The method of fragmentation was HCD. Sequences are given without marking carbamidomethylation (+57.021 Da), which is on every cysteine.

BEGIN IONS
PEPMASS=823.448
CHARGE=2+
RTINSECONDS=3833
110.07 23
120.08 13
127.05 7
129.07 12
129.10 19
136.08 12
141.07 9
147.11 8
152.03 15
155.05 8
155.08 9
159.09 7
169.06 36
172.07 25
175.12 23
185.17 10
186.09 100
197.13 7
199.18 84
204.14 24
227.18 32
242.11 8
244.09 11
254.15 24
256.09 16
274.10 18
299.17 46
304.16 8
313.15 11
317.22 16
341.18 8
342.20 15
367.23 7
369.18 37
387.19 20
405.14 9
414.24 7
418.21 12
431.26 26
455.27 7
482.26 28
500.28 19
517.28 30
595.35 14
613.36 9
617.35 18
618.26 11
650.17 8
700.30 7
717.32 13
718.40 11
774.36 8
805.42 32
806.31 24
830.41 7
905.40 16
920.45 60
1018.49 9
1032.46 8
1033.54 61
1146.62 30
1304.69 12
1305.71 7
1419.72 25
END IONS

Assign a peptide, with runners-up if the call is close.
LLDGTLLDSTWNLGK
Assignment confidence: 99%
Other contenders: n/a

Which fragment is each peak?
199.18 [a(2)] | 1033.54 [y(9)] | 920.45 [y(8)] | 805.42 [y(7)] | 227.18 [b(2)] | 1146.62 [y(10)] | 517.28 [y(9) 2+] | 482.26 [b(5)-H2O] | 431.26 [y(4)] | 1419.72 [y(13)] | 204.14 [y(2)] | 387.19 [LDGT internal] | 129.10 [y(1)-H2O] | 500.28 [b(5)] | 617.35 [y(5)] | 274.10 [DGT internal] | 317.22 [y(3)] | 256.09 [DGT-H2O internal] | 342.20 [b(3)] | 595.35 [b(6)-H2O] | 1304.69 [y(12)] | 613.36 [b(6)] | 147.11 [y(1)] | 414.24 [y(4)-NH3] | 159.09 [imm. W]

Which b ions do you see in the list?
b2, b3, b5 and b6.

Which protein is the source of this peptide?
Peptidyl-prolyl cis-trans isomerase FKBP9 (FKBP9, O95302), residues 400 to 414.

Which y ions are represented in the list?
y1, y2, y3, y4, y5, y7, y8, y9, y10, y12 and y13.

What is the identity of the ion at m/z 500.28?
That peak, m/z 500.28, is b(5): the first 5 residues (LLDGT), charge 1+.